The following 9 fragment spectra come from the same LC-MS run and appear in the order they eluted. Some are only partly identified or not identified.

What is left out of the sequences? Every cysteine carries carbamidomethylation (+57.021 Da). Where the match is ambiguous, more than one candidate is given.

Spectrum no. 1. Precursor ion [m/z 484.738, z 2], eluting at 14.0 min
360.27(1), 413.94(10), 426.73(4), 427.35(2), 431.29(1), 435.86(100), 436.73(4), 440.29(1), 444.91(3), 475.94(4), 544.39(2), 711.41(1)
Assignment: RTS(ph)LAGAGR (fairly confident, 85%); else RT(ph)SLAGAGR (doubtful, 15%)
Positional isomers that this scan does not fully resolve.
Observed mass: 967.461 Da
Assignments for the leading candidate: 440.29 is b4-H3PO4 | 435.86 is p-H3PO4²⁺ | 475.94 is p-H2O²⁺

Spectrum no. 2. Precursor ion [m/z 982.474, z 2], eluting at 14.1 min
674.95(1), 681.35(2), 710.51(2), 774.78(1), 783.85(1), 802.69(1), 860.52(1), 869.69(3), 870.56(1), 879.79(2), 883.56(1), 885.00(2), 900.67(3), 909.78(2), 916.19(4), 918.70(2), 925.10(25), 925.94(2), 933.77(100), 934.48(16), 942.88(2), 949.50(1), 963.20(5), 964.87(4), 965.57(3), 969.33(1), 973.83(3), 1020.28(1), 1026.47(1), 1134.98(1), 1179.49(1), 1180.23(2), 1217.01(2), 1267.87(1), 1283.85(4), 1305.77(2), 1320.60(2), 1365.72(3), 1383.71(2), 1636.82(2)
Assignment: RGS(ph)QGDIKQQNGNPGTVK (tentative, 50%); else RGSQGDIKQQNGNPGT(ph)VK (doubtful, 5%)
Positional isomers that this scan does not fully resolve.
Observed mass: 1962.933 Da
Assignments for the leading candidate: 1283.85 is y12 | 681.35 is b6 | 1365.72 is b13-H3PO4 | 933.77 is p-H3PO4²⁺

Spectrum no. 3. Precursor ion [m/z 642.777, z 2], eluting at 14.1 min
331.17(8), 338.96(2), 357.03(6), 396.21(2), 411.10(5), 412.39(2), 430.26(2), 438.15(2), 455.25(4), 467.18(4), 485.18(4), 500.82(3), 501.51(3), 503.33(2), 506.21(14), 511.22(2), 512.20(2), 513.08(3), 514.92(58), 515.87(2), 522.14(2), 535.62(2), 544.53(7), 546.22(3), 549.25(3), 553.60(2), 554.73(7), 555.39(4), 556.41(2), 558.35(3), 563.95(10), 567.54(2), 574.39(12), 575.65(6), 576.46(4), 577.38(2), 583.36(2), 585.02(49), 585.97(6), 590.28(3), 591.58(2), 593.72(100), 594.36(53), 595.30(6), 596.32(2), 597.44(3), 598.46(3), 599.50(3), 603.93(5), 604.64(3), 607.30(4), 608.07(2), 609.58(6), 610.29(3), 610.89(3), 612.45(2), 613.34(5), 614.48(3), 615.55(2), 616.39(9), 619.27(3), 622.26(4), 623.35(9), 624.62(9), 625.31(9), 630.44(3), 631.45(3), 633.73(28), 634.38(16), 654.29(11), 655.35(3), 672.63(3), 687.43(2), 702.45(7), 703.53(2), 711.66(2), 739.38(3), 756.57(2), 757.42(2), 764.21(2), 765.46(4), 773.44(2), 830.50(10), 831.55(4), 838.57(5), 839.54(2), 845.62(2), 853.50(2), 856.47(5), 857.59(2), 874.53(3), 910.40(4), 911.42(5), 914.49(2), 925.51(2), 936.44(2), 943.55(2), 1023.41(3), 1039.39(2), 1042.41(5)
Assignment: ASS(ph)EGAQGSVSPK (tentative, 60%); else ASSEGAQGSVS(ph)PK (doubtful, 20%); else ASSEGAQGS(ph)VSPK (doubtful, 10%)
Positional isomers that this scan does not fully resolve.
Observed mass: 1283.539 Da
Assignments for the leading candidate: 331.17 is y3 | 430.26 is y4 | 574.39 is y6 | 702.45 is y7 | 773.44 is y8 | 830.50 is y9 | 563.95 is y11²⁺ | 455.25 is b4 | 583.36 is b6 | 514.92 is y11-H3PO4²⁺ | 485.18 is b6-H3PO4 | 613.34 is b7-H3PO4 | 757.42 is b9-H3PO4 | 856.47 is b10-H3PO4 | 943.55 is b11-H3PO4 | 1023.41 is b11-H2O | 593.72 is p-H3PO4²⁺ | 633.73 is p-H2O²⁺ | 703.53 is y7 iso1 | 831.55 is y9 iso1 | 857.59 is b10-H3PO4 iso1

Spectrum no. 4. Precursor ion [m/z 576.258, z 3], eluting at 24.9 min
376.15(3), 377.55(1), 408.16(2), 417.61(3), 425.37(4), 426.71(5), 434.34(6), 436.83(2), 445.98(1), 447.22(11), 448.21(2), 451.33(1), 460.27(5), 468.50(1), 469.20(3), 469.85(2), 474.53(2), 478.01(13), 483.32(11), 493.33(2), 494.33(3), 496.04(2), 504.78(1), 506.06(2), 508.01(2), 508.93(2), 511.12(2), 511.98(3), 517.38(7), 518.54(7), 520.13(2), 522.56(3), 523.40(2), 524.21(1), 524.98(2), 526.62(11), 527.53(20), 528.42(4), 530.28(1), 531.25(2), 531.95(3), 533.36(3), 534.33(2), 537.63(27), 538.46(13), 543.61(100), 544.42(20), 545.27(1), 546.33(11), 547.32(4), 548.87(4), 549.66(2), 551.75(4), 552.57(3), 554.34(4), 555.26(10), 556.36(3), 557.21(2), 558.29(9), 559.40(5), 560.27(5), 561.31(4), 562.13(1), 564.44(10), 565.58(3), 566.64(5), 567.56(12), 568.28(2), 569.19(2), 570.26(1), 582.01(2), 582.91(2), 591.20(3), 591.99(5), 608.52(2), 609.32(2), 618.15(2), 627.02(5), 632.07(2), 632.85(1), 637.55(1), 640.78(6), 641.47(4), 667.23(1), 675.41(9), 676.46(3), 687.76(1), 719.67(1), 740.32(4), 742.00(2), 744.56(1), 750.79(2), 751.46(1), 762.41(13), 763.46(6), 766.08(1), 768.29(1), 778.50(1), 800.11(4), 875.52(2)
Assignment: KTGS(ph)HNM(ox)LSEVANSR (tentative, 50%); else KT(ph)GSHNM(ox)LSEVANSR (tentative, 45%)
Positional isomers that this scan does not fully resolve.
Observed mass: 1725.752 Da
Assignments for the leading candidate: 376.15 is y3 | 447.22 is y4 | 546.33 is y5 | 675.41 is y6 | 762.41 is y7 | 483.32 is b8²⁺ | 526.62 is b9²⁺ | 434.34 is b8-H3PO4²⁺ | 478.01 is b9-H3PO4²⁺ | 543.61 is p-H3PO4³⁺ | 448.21 is y4 iso1 | 547.32 is y5 iso1 | 763.46 is y7 iso1

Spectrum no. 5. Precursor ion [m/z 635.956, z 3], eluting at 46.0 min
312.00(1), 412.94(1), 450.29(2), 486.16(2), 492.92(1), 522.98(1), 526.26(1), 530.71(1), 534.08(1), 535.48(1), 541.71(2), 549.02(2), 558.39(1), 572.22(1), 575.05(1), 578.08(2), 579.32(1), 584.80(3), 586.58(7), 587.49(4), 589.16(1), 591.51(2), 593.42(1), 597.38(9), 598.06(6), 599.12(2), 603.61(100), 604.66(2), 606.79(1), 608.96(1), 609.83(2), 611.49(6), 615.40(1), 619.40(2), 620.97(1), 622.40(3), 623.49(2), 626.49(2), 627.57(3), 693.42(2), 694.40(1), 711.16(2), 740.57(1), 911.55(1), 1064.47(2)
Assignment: SLERPSSS(ph)ASMAGDFRK (tentative, 50%); else SLERPSS(ph)SASMAGDFRK (doubtful, 10%); else SLERPS(ph)SSASMAGDFRK (doubtful, 10%); else SLERPSSSAS(ph)MAGDFRK (doubtful, 10%)
Positional isomers that this scan does not fully resolve.
Observed mass: 1904.846 Da
Assignments for the leading candidate: 693.42 is y6 | 609.83 is y11-H2O²⁺ | 603.61 is p-H3PO4³⁺ | 694.40 is y6 iso1

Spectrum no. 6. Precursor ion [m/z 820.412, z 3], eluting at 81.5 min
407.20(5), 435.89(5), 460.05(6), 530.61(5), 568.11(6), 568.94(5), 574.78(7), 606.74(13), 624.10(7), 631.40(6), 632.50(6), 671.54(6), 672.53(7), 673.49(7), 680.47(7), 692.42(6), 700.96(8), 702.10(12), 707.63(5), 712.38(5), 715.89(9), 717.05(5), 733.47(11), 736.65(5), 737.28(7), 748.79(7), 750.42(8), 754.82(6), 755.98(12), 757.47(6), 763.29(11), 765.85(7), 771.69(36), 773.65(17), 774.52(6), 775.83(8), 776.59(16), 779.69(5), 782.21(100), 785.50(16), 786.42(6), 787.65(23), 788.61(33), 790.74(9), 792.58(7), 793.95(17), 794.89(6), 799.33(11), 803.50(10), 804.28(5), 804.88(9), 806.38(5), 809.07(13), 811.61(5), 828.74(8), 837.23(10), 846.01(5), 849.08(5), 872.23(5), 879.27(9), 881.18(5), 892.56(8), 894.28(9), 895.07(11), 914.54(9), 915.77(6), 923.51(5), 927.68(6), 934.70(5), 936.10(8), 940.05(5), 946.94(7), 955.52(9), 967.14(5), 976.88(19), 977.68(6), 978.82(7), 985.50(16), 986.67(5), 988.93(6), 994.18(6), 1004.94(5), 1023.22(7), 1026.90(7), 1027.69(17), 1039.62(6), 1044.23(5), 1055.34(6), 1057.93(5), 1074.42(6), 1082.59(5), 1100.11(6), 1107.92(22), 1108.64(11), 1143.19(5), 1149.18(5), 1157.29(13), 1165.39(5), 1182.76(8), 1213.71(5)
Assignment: VHGLPTTS(ph)PSGVNM(ox)AELAQQVVK (tentative, 60%); else VHGLPTT(ph)SPSGVNM(ox)AELAQQVVK (doubtful, 15%); else VHGLPT(ph)TSPSGVNM(ox)AELAQQVVK (doubtful, 10%)
Positional isomers that this scan does not fully resolve.
Observed mass: 2458.214 Da
Assignments for the leading candidate: 672.53 is y6 | 785.50 is y7 | 914.54 is y8 | 985.50 is y9 | 702.10 is y13²⁺ | 793.95 is y15²⁺ | 407.20 is b4 | 1213.71 is b12 | 773.65 is b15²⁺ | 894.28 is b17²⁺ | 1157.29 is b22²⁺ | 788.61 is b16-H3PO4²⁺ | 881.18 is b18-H3PO4²⁺ | 1107.92 is b21²⁺ or b22-H3PO4²⁺ | 786.42 is y7 iso1 | 986.67 is y9 iso1

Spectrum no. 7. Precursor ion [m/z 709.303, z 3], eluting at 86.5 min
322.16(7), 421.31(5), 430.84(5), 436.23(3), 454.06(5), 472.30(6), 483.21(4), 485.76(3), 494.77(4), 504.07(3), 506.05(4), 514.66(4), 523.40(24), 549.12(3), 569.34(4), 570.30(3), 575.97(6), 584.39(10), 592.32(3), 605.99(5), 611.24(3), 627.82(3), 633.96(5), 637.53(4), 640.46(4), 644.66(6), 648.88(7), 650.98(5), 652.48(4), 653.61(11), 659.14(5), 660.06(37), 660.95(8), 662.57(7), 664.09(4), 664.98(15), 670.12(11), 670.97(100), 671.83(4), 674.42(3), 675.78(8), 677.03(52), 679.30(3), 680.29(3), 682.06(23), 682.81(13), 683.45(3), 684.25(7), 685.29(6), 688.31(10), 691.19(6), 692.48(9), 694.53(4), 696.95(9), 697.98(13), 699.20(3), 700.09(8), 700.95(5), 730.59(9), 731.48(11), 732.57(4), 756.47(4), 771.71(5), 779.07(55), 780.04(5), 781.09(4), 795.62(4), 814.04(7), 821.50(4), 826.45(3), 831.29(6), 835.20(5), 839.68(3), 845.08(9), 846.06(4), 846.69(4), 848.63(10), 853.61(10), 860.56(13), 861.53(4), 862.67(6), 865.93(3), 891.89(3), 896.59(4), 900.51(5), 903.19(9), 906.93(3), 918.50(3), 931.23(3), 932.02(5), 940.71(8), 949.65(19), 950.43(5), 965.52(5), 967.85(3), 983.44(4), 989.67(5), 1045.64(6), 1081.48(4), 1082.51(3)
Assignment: DLSSS(ph)PPGPYGQEM(ox)YVFR (tentative, 45%); else DLS(ph)SSPPGPYGQEM(ox)YVFR (tentative, 40%); else DLSS(ph)SPPGPYGQEM(ox)YVFR (doubtful, 10%)
Positional isomers that this scan does not fully resolve.
Observed mass: 2124.887 Da
Assignments for the leading candidate: 421.31 is y3 | 584.39 is y4 | 731.48 is y5 | 860.56 is y6 | 1045.64 is y8 | 523.40 is y8²⁺ | 653.61 is y10²⁺ | 682.06 is y11²⁺ | 730.59 is y12²⁺ | 779.07 is y13²⁺ | 949.65 is y16²⁺ | 821.50 is b8 | 918.50 is b9 | 1081.48 is b10 | 903.19 is b16²⁺ | 472.30 is b5-H3PO4 | 569.34 is b6-H3PO4 | 853.61 is b15²⁺ or y14-H2O²⁺ | 677.03 is p-H3PO4³⁺ | 732.57 is y5 iso1 | 861.53 is y6 iso1 | 1082.51 is b10 iso1

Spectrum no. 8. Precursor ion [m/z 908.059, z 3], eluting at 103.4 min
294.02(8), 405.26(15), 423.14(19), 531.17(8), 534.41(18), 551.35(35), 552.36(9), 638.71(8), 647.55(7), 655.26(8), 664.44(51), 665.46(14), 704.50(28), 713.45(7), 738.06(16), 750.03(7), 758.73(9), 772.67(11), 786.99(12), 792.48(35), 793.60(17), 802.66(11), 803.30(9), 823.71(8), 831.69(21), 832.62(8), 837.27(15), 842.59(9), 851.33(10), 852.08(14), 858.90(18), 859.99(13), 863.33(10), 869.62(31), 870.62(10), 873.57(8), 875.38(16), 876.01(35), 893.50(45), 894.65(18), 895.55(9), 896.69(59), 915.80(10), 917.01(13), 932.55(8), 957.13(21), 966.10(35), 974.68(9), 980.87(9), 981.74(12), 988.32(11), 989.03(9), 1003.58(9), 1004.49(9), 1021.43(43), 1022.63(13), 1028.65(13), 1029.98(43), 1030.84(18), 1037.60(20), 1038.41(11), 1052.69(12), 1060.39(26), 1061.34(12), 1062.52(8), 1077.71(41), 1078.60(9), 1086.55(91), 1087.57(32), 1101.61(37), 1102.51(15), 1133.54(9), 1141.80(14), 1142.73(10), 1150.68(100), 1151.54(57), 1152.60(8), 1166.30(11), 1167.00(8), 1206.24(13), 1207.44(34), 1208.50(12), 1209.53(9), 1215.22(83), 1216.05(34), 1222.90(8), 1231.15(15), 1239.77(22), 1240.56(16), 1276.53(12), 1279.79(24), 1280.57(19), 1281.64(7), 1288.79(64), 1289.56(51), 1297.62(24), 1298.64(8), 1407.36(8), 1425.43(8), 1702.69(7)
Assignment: RIEGGS(ph)S(ph)NVFSMFEQTQIQEFK (confident, 99%)
Observed mass: 2721.155 Da
Assignments: 423.14 is y3 | 551.35 is y4 | 664.44 is y5 | 792.48 is y6 | 893.50 is y7 | 1297.62 is y10 | 758.73 is y12²⁺ | 1060.39 is b9 | 531.17 is b9²⁺ | 1207.44 is b10 | 1425.43 is b12 | 713.45 is b12²⁺ | 786.99 is b13²⁺ | 851.33 is b14²⁺ | 966.10 is b16²⁺ | 1029.98 is b17²⁺ | 1086.55 is b18²⁺ | 1215.22 is b20²⁺ | 1288.79 is b21²⁺ | 405.26 is y3-H2O | 1003.58 is y8-H2O | 1004.49 is y8-NH3 | 1133.54 is y9-NH3 | 863.33 is b8-H3PO4 | 1276.53 is b11-H2O | 704.50 is b12-H2O²⁺ | 738.06 is b13-H3PO4²⁺ | 802.66 is b14-H3PO4²⁺ | 842.59 is b14-H2O²⁺ | 917.01 is b16-H3PO4²⁺ | 957.13 is b16-H2O²⁺ | 980.87 is b17-H3PO4²⁺ | 1037.60 is b18-H3PO4²⁺ | 1077.71 is b18-H2O²⁺ | 1101.61 is b19-H3PO4²⁺ | 1166.30 is b20-H3PO4²⁺ | 1206.24 is b20-H2O²⁺ | 1239.77 is b21-H3PO4²⁺ | 1150.68 is y9 or b19²⁺ | 552.36 is y4 iso1 | 665.46 is y5 iso1 | 793.60 is y6 iso1 | 894.65 is y7 iso1 | 1061.34 is b9 iso1 | 1208.50 is b10 iso1 | 1298.64 is y10 iso1

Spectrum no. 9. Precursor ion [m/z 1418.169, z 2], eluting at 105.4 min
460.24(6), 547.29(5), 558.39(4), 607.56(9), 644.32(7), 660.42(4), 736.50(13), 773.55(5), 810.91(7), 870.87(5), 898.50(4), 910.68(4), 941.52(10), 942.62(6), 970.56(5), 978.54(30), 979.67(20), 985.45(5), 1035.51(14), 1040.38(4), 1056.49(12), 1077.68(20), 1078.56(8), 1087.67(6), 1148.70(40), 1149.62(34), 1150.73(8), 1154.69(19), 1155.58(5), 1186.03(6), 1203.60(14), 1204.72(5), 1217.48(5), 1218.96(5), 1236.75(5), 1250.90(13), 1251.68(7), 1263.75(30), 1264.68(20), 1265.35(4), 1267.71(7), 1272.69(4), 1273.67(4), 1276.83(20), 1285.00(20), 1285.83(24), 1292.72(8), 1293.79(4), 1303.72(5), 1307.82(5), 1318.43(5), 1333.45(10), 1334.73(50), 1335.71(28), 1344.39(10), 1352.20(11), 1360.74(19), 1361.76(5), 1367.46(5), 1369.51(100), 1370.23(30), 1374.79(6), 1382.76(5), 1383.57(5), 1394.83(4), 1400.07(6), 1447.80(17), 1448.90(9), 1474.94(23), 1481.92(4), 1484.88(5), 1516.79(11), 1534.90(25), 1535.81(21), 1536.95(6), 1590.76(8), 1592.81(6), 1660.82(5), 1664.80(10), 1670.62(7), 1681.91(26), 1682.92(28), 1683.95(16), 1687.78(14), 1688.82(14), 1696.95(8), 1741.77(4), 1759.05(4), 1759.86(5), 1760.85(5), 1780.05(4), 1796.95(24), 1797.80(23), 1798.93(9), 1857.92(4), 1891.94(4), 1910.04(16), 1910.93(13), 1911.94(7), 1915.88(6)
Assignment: APS(ph)YGAGELLDFSLADAVNQEFLATR (confident, 99%)
Observed mass: 2834.323 Da
Assignments: 460.24 is y4 | 607.56 is y5 | 736.50 is y6 | 978.54 is y8 | 1077.68 is y9 | 1148.70 is y10 | 1263.75 is y11 | 1334.73 is y12 | 1447.80 is y13 | 1534.90 is y14 | 1681.91 is y15 | 1796.95 is y16 | 1910.04 is y17 | 1250.90 is y23²⁺ | 1382.76 is y25²⁺ | 1154.69 is b11 | 1687.78 is b16 | 1857.92 is b18 | 1516.79 is y14-H2O | 1664.80 is y15-NH3 | 1891.94 is y17-H2O | 941.52 is b10-H3PO4 | 1056.49 is b11-H3PO4 | 1203.60 is b12-H3PO4 | 1474.94 is b15-H3PO4 | 1660.82 is b17-H3PO4 | 1759.86 is b18-H3PO4 | 898.50 is a9 | 1369.51 is p-H3PO4²⁺ | 942.62 is b10-H3PO4 iso1 | 979.67 is y8 iso1 | 1078.56 is y9 iso1 | 1149.62 is y10 iso1 | 1155.58 is b11 iso1 | 1204.72 is b12-H3PO4 iso1 | 1264.68 is y11 iso1 | 1335.71 is y12 iso1 | 1448.90 is y13 iso1 | 1535.81 is y14 iso1 | 1682.92 is y15 iso1 | 1688.82 is b16 iso1 | 1760.85 is b18-H3PO4 iso1 | 1797.80 is y16 iso1 | 1910.93 is y17 iso1

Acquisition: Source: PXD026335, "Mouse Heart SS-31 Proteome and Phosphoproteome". The sample was sourced from Mus musculus. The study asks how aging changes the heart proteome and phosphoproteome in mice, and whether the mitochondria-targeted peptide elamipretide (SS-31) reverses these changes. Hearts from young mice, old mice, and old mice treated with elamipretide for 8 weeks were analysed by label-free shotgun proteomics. Sample details: material: heart; extract: phosphopeptide enrichment (Fe-IMAC); method: LTQ Orbitrap Velos, CID ion trap MS/MS. Proteins were proteolysed with trypsin. The fragments were produced by CID. MS2 resolution: low (0.5 m/z tolerance).